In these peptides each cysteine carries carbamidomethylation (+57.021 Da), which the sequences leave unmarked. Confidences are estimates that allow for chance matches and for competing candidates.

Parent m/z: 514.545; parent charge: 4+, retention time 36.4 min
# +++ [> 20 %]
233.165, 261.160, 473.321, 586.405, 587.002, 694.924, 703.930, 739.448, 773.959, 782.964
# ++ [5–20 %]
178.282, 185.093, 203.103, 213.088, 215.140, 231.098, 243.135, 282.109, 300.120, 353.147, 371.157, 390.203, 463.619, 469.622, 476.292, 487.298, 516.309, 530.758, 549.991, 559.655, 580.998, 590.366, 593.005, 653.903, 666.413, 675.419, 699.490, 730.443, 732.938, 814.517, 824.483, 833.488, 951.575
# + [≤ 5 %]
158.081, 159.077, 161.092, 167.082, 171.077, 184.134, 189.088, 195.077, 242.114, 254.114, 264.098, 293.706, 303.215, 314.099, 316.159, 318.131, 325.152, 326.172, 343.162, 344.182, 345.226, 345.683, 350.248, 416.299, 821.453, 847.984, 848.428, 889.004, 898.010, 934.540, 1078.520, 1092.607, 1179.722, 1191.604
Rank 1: ETLAEKVTAFEHIIKIGR, probability 0.90
Mods: none; Elemental formula: C93H155N25O27; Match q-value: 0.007; Neutral mass: 2054.151 Da; Residues whose order the peaks leave open: E1-T2, A4-H12, I16-R18
Labelled peaks: 345.226 y3+; 473.321 y4+; 586.405 y5+; 293.706 y5++; 699.490 y6+; 350.248 y6++; 231.098 b2+; 344.182 b3+; 847.984 y15-NH3++; 213.088 b2-H2O+; 326.172 b3-H2O+; 203.103 a2+

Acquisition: Sulfo-SDA photo-crosslinking, SDS-PAGE band excision, in-gel digestion, StageTip desalting; 10% injected directly, 90% SEC-fractionated (Superdex Peptide); C18 nanoLC, Orbitrap Fusion Lumos DDA, HCD, charge 3-7+. Experimental condition: organism: Bacillus subtilis; material: purified RNA polymerase complex; genotype: RNAP from helD and rpoE (delta) deletion strain; treatment: delta and HelD added; extract: SEC-enriched crosslinked peptides; fraction: SEC fraction 7. Proteolysis was carried out with trypsin. The instrument was Orbitrap Fusion Lumos.